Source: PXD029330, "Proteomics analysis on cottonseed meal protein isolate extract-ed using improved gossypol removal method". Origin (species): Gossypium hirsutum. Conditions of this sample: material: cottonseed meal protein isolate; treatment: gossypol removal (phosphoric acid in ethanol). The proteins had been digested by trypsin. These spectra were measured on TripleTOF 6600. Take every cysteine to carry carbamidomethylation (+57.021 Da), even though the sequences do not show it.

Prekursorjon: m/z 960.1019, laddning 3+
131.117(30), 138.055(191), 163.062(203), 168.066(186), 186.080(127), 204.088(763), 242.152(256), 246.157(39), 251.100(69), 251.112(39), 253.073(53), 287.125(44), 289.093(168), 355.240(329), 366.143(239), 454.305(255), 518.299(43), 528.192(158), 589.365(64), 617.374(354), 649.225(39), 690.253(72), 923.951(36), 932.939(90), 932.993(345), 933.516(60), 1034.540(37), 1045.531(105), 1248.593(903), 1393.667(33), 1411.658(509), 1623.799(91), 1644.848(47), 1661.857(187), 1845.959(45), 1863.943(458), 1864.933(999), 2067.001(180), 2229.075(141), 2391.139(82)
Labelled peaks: y2 at 246.157; b2 at 242.152; b3 at 355.240; b4 at 454.305; b5 at 617.374; oxonium HexNAc fragment at 138.055; oxonium HexNAc-2H2O at 168.066; oxonium HexNAc at 204.088; oxonium HexHexNAc at 366.143; oxonium Hex2HexNAc at 528.192; Y1^2 at 932.993; Y0 at 1661.857; Y1 at 1864.933
ID: IQIVYPN[Glycan:HexNAc2Hex5]GTLAMDAR
Conf.: very likely
Lower-ranked matches: -
Precursor mass error: +0.1 ppm | Share of listed intensity explained: 53% | Order taken from the database: I1-Q2, P6-D13, A14-R15